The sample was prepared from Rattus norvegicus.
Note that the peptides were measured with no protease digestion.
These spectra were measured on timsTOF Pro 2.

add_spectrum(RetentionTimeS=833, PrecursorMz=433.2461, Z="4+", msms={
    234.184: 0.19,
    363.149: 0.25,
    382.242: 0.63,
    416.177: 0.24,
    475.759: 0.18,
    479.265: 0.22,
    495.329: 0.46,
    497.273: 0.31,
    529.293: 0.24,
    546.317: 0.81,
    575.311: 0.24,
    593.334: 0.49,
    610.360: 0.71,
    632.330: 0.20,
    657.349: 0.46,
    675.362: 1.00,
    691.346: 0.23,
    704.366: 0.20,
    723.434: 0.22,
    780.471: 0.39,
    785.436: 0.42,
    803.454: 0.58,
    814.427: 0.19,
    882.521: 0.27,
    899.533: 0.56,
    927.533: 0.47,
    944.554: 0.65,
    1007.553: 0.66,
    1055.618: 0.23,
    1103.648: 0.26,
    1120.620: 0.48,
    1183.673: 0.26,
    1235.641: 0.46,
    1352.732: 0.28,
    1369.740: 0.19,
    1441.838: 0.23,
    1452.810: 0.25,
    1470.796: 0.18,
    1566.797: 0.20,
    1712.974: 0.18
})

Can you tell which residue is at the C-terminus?
K, that is, lysine.

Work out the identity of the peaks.
- 546.317: y5
- 675.362: y6 +E
- 803.454: y7 +K
- 475.759: y8^2+ +F
- 1007.553: y9 +G
- 1120.620: y10 +L
- 1235.641: y11 +D
- 382.242: b3 +RPK
- 495.329: b4 +L
- 610.360: b5 +D
- 723.434: b6 +L
- 780.471: b7 +G
- 927.533: b8 +F
- 1055.618: b9 +K
- 1369.740: b12 +EGQ
- 1470.796: b13 +T
- 529.293: y5-NH3
- 657.349: y6-H2O
- 785.436: y7-H2O
- 593.334: b5-NH3
- 1352.732: b12-NH3
- 1452.810: b13-H2O
- 1566.797: b14-NH3
- 899.533: a8
- 416.177: int(EGQT)

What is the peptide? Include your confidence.
RPKLDLGFKEGQTIK
Assignment confidence: very high, 99%

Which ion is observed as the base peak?
That peak, m/z 675.362, is y6: the last 6 residues (EGQTIK), charge 1+.

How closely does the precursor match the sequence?
Error -19.2 ppm vs. calculated m/z 433.2544.

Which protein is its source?
Adaptin ear-binding coat-associated protein 1 (Necap1, P69682), residues 146 to 160.